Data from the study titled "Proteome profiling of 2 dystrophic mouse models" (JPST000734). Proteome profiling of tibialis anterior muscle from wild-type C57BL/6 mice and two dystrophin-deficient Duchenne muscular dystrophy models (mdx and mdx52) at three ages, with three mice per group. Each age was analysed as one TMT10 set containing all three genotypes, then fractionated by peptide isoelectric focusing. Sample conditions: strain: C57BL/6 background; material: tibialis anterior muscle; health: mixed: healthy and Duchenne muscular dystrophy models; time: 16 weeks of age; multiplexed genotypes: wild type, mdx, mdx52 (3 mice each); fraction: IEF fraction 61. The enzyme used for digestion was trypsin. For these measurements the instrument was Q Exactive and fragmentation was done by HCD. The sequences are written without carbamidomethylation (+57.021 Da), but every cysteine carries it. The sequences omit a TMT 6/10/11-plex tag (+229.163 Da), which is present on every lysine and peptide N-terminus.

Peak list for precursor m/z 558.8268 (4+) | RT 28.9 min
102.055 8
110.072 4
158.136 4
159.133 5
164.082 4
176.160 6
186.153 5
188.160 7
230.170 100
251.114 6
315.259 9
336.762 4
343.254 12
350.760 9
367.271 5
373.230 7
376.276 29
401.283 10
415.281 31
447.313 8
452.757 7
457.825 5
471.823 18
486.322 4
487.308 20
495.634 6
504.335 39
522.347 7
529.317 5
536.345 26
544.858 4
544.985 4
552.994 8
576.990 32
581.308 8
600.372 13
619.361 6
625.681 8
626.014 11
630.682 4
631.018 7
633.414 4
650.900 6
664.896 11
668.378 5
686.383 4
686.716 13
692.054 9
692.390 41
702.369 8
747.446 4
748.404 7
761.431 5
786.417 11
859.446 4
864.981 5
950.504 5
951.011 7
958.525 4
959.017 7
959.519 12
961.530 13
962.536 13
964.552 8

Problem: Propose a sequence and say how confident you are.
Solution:
1. IKELEQEREDQK: 99%

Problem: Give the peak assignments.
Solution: y1 +K (376.276), y2 +Q (504.335), y3 +D (619.361), y4 +E (748.404), y5++ +R (452.757), y7++ +QE (581.308), y9++ +LE (702.369), y11+++ +KE (630.682), b1 +I (343.254), b2++ +K (350.760), b3++ +E (415.281), b4++ +L (471.823), b5++ +E (536.345), b6++ +Q (600.372), b7++ +E (664.896), b8+++ +R (495.634), b10++ +ED (864.981), b10+++ (576.990), y2-H2O (486.322), y2-NH3 (487.308), a1 (315.259), immonium E (102.055), cleaved tag (230.170), y11+++ 13C (631.018)

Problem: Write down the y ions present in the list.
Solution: y1, y2, y3, y4, y5, y7, y9 and y11.

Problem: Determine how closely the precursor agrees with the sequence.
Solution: Computed m/z 558.8255, giving +2.3 ppm error.